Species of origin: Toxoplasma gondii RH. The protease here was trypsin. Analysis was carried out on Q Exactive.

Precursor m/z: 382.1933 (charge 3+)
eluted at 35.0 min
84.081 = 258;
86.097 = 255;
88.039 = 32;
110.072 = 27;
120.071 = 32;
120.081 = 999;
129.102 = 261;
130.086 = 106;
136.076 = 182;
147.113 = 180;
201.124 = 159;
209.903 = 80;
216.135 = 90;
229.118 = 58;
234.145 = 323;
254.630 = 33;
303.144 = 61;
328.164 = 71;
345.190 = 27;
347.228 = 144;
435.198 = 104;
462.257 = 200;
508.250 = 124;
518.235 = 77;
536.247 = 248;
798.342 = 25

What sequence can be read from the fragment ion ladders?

The neutral mass calculated from the precursor m/z 382.1933 and charge 3+ is 1143.558 Da.

y series | from C-terminus | start H2O + H+ (19.018):
y1 147.113: +128.095 = K
y2 234.145: +87.032 = S
y3 347.228: +113.083 = L/I
y4 462.257: +115.029 = D
Delta (MH+ - last y): 682.31 = an open gap

Reading from the N-terminal end, the b series starts at a proton (1.007):
b ion 435.198: +434.191 = an open gap
b ion 536.247: +101.049 = T
b ion 798.342: +262.095 = a gap consistent with D + F, or M + M
The last b ion falls 328.21 short of MH+ minus water, which corresponds to an open gap

Between the cleavages of b 536.247 and y 462.257, by the precursor mass: 147.07 = F

From these steps alone: [434.191 Da]TFDLSK. L is written for L/I.

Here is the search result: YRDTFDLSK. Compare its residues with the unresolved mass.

434.191 Da is YRD, whose residues add up to 434.191.
Calculated mass 1143.556 Da; observed 1143.558 Da.

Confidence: 99%
Fragment annotation:
* 120.081 = immonium F
* 234.145 = y2
* 129.102 = y1-18
* 84.081 = immonium K-17
* 86.097 = immonium L/I
* 536.247 = b4
* 462.257 = y4
* 136.076 = immonium Y
* 147.113 = y1
* 201.124 = int. LS
* 347.228 = y3
* 508.250 = a4
* 130.086 = y1-17
* 435.198 = b3
* 216.135 = y2-18
* 518.235 = b4-18
* 303.144 = b2-17
* 229.118 = int. DL
* 88.039 = immonium D
* 798.342 = b6